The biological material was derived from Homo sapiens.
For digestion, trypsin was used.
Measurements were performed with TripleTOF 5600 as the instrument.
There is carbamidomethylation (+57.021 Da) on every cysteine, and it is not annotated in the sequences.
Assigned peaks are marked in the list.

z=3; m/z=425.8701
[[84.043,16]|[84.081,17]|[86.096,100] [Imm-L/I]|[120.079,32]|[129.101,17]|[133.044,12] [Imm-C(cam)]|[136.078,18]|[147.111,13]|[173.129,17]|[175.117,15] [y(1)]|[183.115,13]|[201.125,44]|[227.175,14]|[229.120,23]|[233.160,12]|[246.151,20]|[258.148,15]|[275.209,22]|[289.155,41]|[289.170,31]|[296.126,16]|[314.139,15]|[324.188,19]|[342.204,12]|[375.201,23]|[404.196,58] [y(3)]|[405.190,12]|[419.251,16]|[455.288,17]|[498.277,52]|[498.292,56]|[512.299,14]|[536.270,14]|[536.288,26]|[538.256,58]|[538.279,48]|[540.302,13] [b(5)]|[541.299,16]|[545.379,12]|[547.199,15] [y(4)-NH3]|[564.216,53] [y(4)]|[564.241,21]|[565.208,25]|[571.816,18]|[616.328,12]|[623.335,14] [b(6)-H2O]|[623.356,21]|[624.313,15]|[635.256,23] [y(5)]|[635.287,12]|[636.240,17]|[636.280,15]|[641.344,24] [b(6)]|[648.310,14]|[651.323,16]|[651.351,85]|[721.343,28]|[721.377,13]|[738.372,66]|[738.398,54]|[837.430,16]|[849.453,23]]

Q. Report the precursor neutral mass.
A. The expression (m/z − 1.00728) × 3 evaluates to 1274.588 Da.

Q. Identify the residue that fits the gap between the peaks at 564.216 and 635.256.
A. Between the peaks lies a gap of 71.040, matching alanine (A), for which the residue mass is 71.037.

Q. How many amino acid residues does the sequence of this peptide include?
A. Residue count: 11.

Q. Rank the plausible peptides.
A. LPTDLTACDNR (confidence 98%)

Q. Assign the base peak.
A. m/z 86.096 is assigned as Imm-L/I, that is, the immonium ion of leucine or isoleucine.